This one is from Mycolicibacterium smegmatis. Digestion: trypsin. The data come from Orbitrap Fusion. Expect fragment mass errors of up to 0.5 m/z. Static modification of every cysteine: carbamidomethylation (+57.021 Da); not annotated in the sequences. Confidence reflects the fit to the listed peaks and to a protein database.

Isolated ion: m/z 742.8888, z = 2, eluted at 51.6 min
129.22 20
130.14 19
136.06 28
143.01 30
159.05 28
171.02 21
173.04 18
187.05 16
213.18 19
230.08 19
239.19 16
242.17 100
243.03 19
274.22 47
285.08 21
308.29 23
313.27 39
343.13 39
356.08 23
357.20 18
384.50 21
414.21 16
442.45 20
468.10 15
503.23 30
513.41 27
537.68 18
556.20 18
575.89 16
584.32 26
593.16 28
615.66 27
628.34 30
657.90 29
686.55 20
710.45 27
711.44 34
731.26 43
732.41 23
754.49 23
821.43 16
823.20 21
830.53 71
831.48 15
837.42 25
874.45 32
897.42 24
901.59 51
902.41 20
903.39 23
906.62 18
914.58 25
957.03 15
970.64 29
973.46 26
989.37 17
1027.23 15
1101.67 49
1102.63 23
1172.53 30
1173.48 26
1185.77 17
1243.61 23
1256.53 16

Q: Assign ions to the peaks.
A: b2 at 143.01; b3 at 242.17; y2 at 274.22; a4 at 285.08; b4 at 313.27; y4 at 503.23; b6 at 513.41; b7 at 584.32; y6 at 731.26; y6 isotope at 732.41; b9 at 754.49; y7 at 830.53; y7 isotope at 831.48; y8 at 901.59; y8 isotope at 902.41; y10 at 1101.67; y10 isotope at 1102.63; y11 at 1172.53; y11 isotope at 1173.48; y12 at 1243.61

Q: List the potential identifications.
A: AAVAAEAAVVENDVR
Certainty: confident

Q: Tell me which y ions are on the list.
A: y2, y4, y6, y7, y8, y10, y11 and y12.

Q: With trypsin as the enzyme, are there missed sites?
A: Zero.

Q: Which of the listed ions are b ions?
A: b2, b3, b4, b6, b7 and b9.